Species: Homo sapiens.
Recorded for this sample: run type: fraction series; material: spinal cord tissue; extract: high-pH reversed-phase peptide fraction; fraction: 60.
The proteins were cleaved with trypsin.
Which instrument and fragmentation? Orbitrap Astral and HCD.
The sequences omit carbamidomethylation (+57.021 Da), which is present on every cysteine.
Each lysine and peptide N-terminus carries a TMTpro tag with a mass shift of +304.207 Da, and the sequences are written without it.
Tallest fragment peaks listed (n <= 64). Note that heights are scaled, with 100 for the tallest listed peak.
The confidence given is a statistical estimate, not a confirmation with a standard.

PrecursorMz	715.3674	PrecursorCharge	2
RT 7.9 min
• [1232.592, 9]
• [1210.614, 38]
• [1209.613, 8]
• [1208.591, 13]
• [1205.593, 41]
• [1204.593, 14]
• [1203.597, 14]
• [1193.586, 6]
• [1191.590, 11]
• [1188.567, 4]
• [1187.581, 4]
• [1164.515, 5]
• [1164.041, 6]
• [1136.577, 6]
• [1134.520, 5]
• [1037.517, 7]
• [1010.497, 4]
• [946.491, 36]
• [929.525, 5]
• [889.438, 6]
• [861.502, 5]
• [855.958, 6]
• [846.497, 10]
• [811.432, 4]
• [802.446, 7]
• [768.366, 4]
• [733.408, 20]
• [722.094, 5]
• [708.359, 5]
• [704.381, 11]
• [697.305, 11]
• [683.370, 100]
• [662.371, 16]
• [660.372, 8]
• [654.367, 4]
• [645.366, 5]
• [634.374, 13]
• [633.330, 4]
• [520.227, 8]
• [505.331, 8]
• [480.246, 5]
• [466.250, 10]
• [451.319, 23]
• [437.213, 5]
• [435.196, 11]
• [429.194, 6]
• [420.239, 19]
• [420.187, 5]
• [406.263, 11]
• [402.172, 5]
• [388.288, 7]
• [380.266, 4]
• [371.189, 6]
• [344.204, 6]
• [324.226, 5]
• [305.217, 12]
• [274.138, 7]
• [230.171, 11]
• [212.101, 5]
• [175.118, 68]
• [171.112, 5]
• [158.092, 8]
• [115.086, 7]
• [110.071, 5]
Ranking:
  DLEALM[Oxidation]FDR (99%)
Chemical formula: C56[13C]7H101N13[15N]2O20S
Precursor mass error: -2.9 ppm
Explained intensity: 45%
Bond coverage: 6 of 8
From protein: Phosphoglucomutase-1 (PGM1, P36871)
Protein positions: 444-452
Measured neutral mass: 1428.720 Da
Annotation:
• [1232.592, 9] = unassigned
• [1210.614, 38] = unassigned
• [1209.613, 8] = unassigned
• [1208.591, 13] = unassigned
• [1205.593, 41] = unassigned
• [1204.593, 14] = unassigned
• [1203.597, 14] = unassigned
• [1193.586, 6] = unassigned
• [1191.590, 11] = unassigned
• [1188.567, 4] = unassigned
• [1187.581, 4] = unassigned
• [1164.515, 5] = unassigned
• [1164.041, 6] = unassigned
• [1136.577, 6] = unassigned
• [1134.520, 5] = unassigned
• [1037.517, 7] = unassigned
• [1010.497, 4] = y8
• [946.491, 36] = y8-CH4SO
• [929.525, 5] = b6-CH4SO
• [889.438, 6] = unassigned
• [861.502, 5] = unassigned
• [855.958, 6] = unassigned
• [846.497, 10] = b5
• [811.432, 4] = unassigned
• [802.446, 7] = unassigned
• [768.366, 4] = y6
• [733.408, 20] = b4
• [722.094, 5] = unassigned
• [708.359, 5] = unassigned
• [704.381, 11] = unassigned
• [697.305, 11] = unassigned
• [683.370, 100] = precursor-CH4SO 2+
• [662.371, 16] = b3
• [660.372, 8] = unassigned
• [654.367, 4] = unassigned
• [645.366, 5] = unassigned
• [634.374, 13] = a3
• [633.330, 4] = y5-CH4SO
• [520.227, 8] = unassigned
• [505.331, 8] = a2
• [480.246, 5] = unassigned
• [466.250, 10] = unassigned
• [451.319, 23] = unassigned
• [437.213, 5] = y3
• [435.196, 11] = unassigned
• [429.194, 6] = unassigned
• [420.239, 19] = b1
• [420.187, 5] = y3-NH3
• [406.263, 11] = unassigned
• [402.172, 5] = unassigned
• [388.288, 7] = unassigned
• [380.266, 4] = unassigned
• [371.189, 6] = unassigned
• [344.204, 6] = unassigned
• [324.226, 5] = unassigned
• [305.217, 12] = cleaved tag
• [274.138, 7] = unassigned
• [230.171, 11] = unassigned
• [212.101, 5] = unassigned
• [175.118, 68] = y1
• [171.112, 5] = unassigned
• [158.092, 8] = y1-NH3
• [115.086, 7] = unassigned
• [110.071, 5] = unassigned